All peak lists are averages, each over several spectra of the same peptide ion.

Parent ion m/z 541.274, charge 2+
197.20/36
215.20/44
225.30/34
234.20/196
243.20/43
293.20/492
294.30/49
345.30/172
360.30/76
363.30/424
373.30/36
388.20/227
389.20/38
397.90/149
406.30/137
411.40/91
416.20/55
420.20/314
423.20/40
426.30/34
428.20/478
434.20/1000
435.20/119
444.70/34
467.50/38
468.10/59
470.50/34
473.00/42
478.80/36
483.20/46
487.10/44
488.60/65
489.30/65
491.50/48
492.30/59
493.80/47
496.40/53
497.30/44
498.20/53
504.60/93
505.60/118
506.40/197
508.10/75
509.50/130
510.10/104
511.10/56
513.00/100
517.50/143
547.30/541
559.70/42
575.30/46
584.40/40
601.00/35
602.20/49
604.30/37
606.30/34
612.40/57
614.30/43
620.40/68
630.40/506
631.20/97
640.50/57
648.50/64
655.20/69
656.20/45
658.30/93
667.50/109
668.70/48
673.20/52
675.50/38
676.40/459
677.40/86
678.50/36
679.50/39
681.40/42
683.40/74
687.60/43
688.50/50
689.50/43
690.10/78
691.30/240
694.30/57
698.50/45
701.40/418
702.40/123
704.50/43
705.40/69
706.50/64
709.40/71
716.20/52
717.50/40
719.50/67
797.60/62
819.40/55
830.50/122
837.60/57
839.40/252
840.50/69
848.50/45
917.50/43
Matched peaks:
215.20	a(2)
234.20	y(2)
243.20	b(2)
345.30	y(3)-H2O
363.30	y(3)
388.20	b(3)-H2O
389.20	b(3)-H2O 13C
406.30	b(3)
411.40	y(7)-H2O^2
420.20	y(7)^2
434.20	y(4)
435.20	y(4) 13C
547.30	y(5)
630.40	b(5)-H2O
648.50	b(5)
658.30	y(6)-H2O
676.40	y(6)
677.40	y(6) 13C
701.40	b(6)-H2O
702.40	b(6)-H2O 13C
719.50	b(6)
830.50	b(7)-H2O
839.40	y(7)
840.50	y(7) 13C
848.50	b(7)
917.50	b(8)-H2O
Match: ELYELAESK (prob. 0.99)
Calculated mass: 1080.5339 Da
Explained intensity: 51%
Source protein: Uncharacterized oxidoreductase C115.03 (SPBC115.03, O42896)
Organism: Schizosaccharomyces pombe
Residues the ladder does not order: E1-L2, S8-K9

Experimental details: The material is from Schizosaccharomyces pombe. MS2 fragmentation method: CID. Fragment masses are of low resolution, good to about 0.5 m/z.